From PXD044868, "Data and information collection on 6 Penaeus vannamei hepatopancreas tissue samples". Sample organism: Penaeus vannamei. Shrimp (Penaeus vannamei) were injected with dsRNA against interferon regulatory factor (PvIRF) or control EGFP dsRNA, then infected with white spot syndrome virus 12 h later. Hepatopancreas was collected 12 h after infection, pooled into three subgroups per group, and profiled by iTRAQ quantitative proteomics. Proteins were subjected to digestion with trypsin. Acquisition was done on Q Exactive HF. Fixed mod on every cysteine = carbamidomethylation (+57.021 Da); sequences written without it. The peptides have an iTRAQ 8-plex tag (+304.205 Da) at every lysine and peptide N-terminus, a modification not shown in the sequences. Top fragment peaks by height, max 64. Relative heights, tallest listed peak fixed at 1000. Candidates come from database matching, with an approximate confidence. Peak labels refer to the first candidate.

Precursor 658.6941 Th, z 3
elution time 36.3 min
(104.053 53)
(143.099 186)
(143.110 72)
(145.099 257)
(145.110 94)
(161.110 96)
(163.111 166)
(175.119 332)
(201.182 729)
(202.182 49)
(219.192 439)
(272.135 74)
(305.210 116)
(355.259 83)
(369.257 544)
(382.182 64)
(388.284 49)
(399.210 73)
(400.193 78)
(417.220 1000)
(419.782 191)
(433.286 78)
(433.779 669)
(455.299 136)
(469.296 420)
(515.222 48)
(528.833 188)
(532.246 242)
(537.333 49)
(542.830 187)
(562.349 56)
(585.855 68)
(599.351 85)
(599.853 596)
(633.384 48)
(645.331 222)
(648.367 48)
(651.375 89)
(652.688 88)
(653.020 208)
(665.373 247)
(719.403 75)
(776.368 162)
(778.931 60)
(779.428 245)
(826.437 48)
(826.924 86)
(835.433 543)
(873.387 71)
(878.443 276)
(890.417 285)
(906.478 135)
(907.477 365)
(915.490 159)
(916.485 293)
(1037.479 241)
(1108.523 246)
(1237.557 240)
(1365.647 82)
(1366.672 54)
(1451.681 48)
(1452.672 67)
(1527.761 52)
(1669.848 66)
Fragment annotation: 175.12 y(1), 417.22 y(3), 532.25 y(4), 645.33 y(5), 776.37 y(6), 890.42 y(7), 1037.48 y(8), 1108.52 y(9), 1237.56 y(10), 369.26 b(1)(2+), 433.78 b(2)(2+), 469.30 b(3)(2+), 542.83 b(4)(2+), 599.85 b(5)(2+), 665.37 b(6)(2+), 779.43 b(8)(2+), 272.14 y(2)-17, 399.21 y(3)-18, 400.19 y(3)-17, 515.22 y(4)-17, 873.39 y(7)-17, 652.69 parent-18(3+), 653.02 parent-17(3+), 104.05 Imm-M, 305.21 tag ion
Best hit: KEAFNMIDQNR
ID confidence: near certain
Other possibilities: none found
Modifications: only the fixed ones | Matched intensity: 54% | Bonds covered: 9 of 10 | Protein: Putative myosin regulatory light chain 2 smooth muscle (C7M84_016912, A0A423SLL0) | Location: 35-45 | Measured neutral mass: 1973.060 Da | Stretches of unproven order: Q9-N10